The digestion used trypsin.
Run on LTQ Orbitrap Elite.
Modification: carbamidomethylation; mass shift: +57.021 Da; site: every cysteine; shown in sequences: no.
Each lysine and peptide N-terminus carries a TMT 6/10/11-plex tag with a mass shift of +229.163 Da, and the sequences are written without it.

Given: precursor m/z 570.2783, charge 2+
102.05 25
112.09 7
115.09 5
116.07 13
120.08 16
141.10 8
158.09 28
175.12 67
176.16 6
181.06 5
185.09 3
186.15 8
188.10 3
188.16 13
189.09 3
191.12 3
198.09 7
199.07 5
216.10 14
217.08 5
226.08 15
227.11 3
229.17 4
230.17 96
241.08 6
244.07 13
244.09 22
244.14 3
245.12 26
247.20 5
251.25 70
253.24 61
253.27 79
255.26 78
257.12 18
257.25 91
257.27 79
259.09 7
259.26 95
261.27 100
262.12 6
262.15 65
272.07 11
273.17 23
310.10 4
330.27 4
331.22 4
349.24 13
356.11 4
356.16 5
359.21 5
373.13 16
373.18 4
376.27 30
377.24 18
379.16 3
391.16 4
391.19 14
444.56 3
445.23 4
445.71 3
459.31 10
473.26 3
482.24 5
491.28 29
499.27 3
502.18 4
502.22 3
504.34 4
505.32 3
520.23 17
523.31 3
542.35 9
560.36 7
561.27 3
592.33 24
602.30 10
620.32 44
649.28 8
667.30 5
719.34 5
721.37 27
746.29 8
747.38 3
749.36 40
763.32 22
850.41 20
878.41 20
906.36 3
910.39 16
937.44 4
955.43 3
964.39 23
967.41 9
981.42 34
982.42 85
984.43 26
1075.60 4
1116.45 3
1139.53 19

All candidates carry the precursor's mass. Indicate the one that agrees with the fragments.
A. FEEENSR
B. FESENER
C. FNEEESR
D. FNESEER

Choose C, FNEEESR. A count of matched b and y ions gives 5 for A, 3 for B, 11 for C and 7 for D.

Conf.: very strong, 99%
Fragment matches: 102.05 [imm(E)] | 112.09 [imm(R-17)] | 120.08 [imm(F)] | 158.09 [y1-17] | 175.12 [y1] | 230.17 [whole tag] | 244.14 [y2-18] | 245.12 [y2-17] | 262.15 [y2] | 349.24 [a1] | 373.13 [int(NEE)] | 373.18 [y3-18] | 377.24 [b1] | 391.19 [y3] | 491.28 [b2] | 502.18 [int(NEEE)] | 502.22 [y4-18] | 520.23 [y4] | 561.27 [parent-18^2] | 592.33 [a3] | 620.32 [b3] | 649.28 [y5] | 721.37 [a4] | 746.29 [y6-17] | 749.36 [b4] | 763.32 [y6] | 850.41 [a5] | 878.41 [b5]